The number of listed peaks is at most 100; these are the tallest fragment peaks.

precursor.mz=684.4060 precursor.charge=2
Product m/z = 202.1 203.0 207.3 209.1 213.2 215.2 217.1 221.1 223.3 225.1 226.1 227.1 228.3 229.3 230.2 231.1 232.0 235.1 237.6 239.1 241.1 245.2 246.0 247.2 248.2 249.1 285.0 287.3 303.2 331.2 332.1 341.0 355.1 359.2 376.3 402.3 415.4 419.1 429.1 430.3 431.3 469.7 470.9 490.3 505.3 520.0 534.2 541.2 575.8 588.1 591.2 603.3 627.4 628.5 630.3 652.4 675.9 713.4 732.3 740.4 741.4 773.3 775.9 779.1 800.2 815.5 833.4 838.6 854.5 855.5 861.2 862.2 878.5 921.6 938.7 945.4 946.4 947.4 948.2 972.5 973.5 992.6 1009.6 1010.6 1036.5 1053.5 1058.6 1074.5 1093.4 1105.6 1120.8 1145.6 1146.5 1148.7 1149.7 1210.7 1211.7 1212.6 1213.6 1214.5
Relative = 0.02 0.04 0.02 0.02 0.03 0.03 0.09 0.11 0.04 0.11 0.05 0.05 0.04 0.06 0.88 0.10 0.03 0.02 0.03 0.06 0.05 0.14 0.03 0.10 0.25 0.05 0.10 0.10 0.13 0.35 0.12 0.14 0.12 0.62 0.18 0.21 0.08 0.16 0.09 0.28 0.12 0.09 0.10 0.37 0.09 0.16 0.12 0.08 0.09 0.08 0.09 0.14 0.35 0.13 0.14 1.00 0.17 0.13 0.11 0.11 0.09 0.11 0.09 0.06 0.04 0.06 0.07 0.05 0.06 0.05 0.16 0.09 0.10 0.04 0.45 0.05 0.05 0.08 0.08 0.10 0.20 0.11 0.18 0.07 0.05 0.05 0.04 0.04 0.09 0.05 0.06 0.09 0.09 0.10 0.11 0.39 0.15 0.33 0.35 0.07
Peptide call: [TMT6plex]-EAPTLHNK[TMT6plex], 0.99
Mods: a TMT 6/10/11-plex tag on the N-terminus and a TMT 6/10/11-plex tag on K8
Calculated mass: 1366.7974 Da
Precursor error: +0.0 ppm
Bond coverage: 6 of 7
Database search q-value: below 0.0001
Protein match: Calcium-activated chloride channel regulator 4A (Clca4a, Q6Q473)
Species: Mus musculus
Observed mass: 1366.797 Da
Assignments:
a(1)	331.2
b(1)	359.2
y(1)	376.3
a(2)	402.3
b(2)	430.3
y(2)	490.3
y(7)^2	505.3
y(3)	627.4
a(5)	713.4
y(4)	740.4
b(6)	878.5
y(6)-NH3	921.6
y(6)	938.7
b(7)	992.6
y(7)	1009.6
y(7) isotope	1010.6

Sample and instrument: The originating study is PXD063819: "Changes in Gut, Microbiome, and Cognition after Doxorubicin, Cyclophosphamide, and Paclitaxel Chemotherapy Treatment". The sample comes from Mus musculus. Protease for the digest: trypsin. What were the spectra measured on? Orbitrap Eclipse. Low-resolution MS/MS; allow 0.5 m/z on fragment masses.